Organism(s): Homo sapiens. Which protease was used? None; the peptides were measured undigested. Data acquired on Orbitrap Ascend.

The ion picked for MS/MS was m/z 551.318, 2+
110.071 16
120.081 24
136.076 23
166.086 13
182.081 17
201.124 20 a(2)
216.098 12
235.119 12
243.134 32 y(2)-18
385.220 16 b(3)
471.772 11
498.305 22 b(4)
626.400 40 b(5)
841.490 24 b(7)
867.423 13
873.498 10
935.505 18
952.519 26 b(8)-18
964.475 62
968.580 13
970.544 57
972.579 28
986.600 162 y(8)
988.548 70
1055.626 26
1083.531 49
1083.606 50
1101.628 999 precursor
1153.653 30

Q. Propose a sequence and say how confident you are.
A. DLRIKSQEL
Certainty: very high